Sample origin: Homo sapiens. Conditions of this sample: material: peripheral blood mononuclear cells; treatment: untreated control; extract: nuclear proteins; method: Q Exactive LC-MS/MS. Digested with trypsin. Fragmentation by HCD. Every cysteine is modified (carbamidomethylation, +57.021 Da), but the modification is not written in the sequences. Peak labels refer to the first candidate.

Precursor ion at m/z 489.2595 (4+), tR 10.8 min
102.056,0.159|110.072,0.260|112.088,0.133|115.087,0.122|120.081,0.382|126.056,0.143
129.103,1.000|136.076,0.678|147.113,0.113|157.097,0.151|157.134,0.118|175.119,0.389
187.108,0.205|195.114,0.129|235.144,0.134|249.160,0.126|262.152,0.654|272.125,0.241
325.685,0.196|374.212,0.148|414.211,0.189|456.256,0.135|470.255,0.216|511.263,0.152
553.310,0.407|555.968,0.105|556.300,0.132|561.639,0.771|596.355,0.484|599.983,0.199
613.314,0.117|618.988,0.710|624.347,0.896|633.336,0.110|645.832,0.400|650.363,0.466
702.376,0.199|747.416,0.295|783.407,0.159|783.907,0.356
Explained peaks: 175.119: y1, 262.152: y2, 783.407: y6, 470.255: y7++, 561.639: y13+++, 599.983: y14+++, 618.988: y15+++, 157.097: b2, 272.125: b3, 645.832: y10-NH3++, 702.376: y11-NH3++, 783.907: y12-NH3++, 129.103: a2, 102.056: imm. E, 112.088: imm. R-NH3, 136.076: imm. Y
Sequences that fit:
#1 VGDVYIPRDRYTKESR (90%)
Chemical formula: C85H136N26O27
Cleavages seen: 7 of 15
Stretches of unproven order: V4-D9, Y11-E14